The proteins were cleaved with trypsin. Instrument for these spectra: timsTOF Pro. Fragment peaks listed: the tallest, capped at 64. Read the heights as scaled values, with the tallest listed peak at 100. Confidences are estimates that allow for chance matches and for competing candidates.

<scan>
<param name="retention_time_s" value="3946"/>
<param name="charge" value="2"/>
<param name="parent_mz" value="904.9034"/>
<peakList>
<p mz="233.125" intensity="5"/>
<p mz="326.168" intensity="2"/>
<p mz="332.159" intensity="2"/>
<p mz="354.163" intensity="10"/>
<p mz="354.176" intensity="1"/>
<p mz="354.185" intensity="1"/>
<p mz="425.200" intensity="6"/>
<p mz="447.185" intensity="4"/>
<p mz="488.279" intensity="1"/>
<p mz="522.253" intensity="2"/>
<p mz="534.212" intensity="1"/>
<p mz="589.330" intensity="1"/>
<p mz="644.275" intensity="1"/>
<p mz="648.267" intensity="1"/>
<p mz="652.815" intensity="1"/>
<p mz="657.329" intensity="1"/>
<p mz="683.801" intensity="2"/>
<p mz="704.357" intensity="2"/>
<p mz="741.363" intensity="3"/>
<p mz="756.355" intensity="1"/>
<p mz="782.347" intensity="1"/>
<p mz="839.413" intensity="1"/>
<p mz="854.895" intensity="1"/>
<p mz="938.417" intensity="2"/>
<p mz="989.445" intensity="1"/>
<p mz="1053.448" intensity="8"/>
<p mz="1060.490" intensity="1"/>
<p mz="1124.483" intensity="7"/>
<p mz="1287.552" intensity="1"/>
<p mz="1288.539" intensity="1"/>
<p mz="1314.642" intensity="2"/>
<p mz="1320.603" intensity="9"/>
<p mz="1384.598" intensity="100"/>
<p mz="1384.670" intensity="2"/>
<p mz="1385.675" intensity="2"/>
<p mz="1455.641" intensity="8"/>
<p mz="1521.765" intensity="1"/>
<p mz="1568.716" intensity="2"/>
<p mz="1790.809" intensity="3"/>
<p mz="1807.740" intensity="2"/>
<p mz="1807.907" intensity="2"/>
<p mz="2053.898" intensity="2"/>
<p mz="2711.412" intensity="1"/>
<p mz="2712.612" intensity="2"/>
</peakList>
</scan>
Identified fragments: y4 at 488.279, y5 +T at 589.330, y6 +D at 704.357, y8 +SM[+15.9949] at 938.417, y9 +D at 1053.448, y10 +A at 1124.483, y11 +Y at 1287.552, y11++ at 644.275, y12 +P at 1384.598, y13 +A at 1455.641, y14 +L at 1568.716, b3 +[-17.0265]-QEL at 354.163, b4 +A at 425.200, b5 +P at 522.253, b7 +YA at 756.355, y9-CH4SO at 989.445, y10-CH4SO at 1060.490, y12-CH4SO at 1320.603, y12-H2O++ at 683.801, a3 at 326.168, internal APY at 332.159, internal PYAD at 447.185, internal PYADS at 534.212
Shortlist: {"[-17.0265]-QELAPYADSM[+15.9949]DTEALR": "99%"}
Modifications: cyclisation to pyroglutamate on the N-terminus and oxidation on M10 | Formula: C76H117N19O30S | Calculated mass: 1807.7934 Da | Share of listed intensity explained: 83% | Cleavages seen: 10 of 15 | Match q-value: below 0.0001 | Protein match: Apolipoprotein A-I-like (LOC116042665, A0A8D0A1Z6)